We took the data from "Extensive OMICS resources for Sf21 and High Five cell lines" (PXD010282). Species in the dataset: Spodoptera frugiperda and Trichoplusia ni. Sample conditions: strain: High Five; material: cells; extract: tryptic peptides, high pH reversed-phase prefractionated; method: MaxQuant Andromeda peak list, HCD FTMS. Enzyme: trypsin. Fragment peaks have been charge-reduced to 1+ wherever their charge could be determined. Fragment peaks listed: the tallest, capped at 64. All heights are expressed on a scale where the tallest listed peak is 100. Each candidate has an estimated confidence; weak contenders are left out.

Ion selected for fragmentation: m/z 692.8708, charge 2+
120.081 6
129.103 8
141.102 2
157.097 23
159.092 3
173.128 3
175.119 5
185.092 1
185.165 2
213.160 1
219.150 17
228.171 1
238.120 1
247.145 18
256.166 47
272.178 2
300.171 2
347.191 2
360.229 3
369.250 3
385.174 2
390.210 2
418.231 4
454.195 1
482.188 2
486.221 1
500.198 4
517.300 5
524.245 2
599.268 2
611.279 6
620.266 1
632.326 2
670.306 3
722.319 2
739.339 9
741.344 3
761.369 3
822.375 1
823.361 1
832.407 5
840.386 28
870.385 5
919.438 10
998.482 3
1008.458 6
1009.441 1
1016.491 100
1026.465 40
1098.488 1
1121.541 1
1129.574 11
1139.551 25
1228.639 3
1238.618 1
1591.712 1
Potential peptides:
1) [Carbamyl]-IVLPSAEDVAAEK 85%
PTMs: carbamylation on the N-terminus | Mass error: +1.8 ppm | Explained intensity: 54% | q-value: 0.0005 | Protein: Thymosin beta isoform X4 (LOC113500262, A0A7E5W824) | Species: Trichoplusia ni | Order not fixed by the main ion series: A11-E12
Ion assignments:
1016.491	y10
256.166	b2
157.097	b1
1129.574	y11
919.438	y9
129.103	a1
832.407	y8
517.300	y5
500.198	internal PSAED
418.231	y4
1228.639	y12
369.250	b3
998.482	y10-18
761.369	y7
632.326	y6
599.268	internal PSAEDV
347.191	y3
385.174	internal PSAE
185.165	internal VL-28
213.160	internal VL
1238.618	b12
185.092	internal PS
228.171	a2